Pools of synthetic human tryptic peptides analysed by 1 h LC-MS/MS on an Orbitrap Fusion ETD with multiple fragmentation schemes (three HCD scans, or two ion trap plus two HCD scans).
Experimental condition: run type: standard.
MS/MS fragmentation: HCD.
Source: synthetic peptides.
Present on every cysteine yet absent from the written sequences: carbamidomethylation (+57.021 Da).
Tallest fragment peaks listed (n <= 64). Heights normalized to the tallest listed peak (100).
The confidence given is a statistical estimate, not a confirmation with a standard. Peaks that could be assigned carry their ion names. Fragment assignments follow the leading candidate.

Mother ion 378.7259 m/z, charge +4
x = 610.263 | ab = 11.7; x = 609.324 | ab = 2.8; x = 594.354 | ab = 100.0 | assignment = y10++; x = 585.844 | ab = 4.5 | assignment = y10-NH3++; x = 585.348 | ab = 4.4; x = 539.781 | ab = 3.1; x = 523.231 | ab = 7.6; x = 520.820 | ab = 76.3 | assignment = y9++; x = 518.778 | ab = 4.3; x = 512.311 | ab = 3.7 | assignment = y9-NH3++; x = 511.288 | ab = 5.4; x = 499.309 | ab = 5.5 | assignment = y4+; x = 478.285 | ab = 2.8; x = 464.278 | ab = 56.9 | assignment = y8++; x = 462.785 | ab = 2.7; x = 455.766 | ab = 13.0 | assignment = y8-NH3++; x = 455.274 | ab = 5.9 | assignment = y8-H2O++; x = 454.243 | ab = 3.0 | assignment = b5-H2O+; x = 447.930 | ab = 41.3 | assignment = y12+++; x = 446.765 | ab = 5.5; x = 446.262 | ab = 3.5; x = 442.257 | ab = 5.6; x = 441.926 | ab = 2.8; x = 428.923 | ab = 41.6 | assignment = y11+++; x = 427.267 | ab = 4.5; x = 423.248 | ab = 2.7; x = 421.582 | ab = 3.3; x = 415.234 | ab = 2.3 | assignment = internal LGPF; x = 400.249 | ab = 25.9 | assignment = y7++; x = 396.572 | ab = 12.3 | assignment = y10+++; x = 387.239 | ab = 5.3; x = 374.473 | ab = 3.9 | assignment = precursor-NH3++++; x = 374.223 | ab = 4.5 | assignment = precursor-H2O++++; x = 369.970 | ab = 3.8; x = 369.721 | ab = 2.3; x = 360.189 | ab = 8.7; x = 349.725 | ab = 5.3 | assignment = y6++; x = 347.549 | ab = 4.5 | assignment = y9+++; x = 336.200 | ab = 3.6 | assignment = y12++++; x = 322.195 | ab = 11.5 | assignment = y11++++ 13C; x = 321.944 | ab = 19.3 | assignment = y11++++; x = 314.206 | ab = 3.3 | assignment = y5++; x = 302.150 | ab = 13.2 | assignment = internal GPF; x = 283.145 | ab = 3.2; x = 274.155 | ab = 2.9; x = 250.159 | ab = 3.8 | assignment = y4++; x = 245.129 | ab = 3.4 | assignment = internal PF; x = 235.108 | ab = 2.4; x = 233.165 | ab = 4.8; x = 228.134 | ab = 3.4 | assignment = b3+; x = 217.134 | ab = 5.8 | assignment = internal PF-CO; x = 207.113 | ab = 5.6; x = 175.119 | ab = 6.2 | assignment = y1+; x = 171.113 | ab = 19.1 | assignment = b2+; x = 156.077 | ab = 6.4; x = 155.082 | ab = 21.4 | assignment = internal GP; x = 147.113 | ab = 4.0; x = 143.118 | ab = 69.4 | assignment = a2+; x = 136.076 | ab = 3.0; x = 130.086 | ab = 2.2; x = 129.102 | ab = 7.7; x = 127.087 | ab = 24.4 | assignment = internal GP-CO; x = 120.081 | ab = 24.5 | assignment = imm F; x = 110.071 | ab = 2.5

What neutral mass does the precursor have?
The neutral mass is 1510.874 Da, from (m/z − 1.00728) × 4.

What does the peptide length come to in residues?
14 residues long.

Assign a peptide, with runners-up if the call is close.
GLGPFLQTAKPARR (99%)